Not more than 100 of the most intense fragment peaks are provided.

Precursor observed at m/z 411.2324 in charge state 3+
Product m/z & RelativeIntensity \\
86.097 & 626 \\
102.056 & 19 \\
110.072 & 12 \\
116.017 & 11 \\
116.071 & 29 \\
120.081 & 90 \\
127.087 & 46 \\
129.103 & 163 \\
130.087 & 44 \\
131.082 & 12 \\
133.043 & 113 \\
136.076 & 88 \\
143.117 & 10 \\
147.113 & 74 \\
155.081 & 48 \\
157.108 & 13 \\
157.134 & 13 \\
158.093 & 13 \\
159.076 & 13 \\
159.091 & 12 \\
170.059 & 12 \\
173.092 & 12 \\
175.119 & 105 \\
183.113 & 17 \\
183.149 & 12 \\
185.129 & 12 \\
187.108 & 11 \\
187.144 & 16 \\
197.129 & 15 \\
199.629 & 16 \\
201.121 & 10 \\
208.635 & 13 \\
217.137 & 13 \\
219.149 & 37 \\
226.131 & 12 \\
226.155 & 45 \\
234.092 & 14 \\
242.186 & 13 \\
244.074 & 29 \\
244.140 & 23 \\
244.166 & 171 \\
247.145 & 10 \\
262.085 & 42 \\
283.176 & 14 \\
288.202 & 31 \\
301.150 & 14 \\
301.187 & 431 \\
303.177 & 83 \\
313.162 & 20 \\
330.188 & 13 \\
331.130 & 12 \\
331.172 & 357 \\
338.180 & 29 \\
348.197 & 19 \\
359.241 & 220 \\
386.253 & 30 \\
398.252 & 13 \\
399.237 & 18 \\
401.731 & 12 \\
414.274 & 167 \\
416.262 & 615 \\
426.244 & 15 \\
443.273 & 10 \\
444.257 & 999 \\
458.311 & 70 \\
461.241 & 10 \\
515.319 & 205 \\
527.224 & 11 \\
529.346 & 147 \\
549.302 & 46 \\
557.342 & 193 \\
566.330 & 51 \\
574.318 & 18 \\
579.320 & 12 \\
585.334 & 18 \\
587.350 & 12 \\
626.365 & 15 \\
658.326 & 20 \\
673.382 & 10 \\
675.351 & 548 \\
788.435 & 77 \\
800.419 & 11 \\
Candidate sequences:
- RSSIIC[+57.0215]TIGPK (confident)
Monoisotopic mass: 1230.6754 Da | Precursor mass error: -0.1 ppm | Share of listed intensity explained: 81% | Bond coverage: 9 of 10 | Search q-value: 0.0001 | From protein: Pyruvate kinase (BJF96_g1219, A0A2J8CF38) | Measured neutral mass: 1230.675 Da | Order taken from the database: R1-S2
Peak identities: [(444.26, "b4"), (86.10, "imm. L/I"), (416.26, "a4"), (675.35, "y6"), (301.19, "y3"), (331.17, "b3"), (515.32, "y5"), (557.34, "b5"), (244.17, "y2"), (414.27, "y4"), (129.10, "y1-H2O"), (529.35, "a5"), (133.04, "imm. C(cam)"), (303.18, "a3"), (788.44, "y7"), (147.11, "y1"), (155.08, "internal GP"), (127.09, "internal GP-CO"), (226.16, "y2-H2O"), (130.09, "y1-NH3"), (262.09, "internal C[+57.0215]T"), (244.07, "internal C[+57.0215]T-H2O"), (338.18, "y6^2+"), (244.14, "b2"), (313.16, "b3-H2O"), (658.33, "y6-NH3"), (183.11, "internal SI-H2O"), (426.24, "b4-H2O"), (234.09, "internal C[+57.0215]T-CO"), (283.18, "y3-H2O"), (330.19, "y9^3+"), (226.13, "b2-H2O"), (201.12, "internal SI")]

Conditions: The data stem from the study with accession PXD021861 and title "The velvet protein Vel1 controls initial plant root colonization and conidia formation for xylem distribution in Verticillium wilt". Sample organism: Verticillium dahliae JR2. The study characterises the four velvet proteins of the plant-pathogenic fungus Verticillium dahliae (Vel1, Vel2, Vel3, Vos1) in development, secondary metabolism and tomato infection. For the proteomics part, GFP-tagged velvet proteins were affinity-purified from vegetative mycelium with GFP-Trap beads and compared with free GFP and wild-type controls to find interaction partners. Experimental condition: strain: JR2; material: mycelium; medium: potato dextrose medium; time: 72 h growth; extract: GFP-Trap affinity pull-down. The protease used was trypsin. Acquired on Q Exactive HF. These are deconvoluted peaks, so an ion of higher charge, the precursor included, can appear at its 1+ m/z.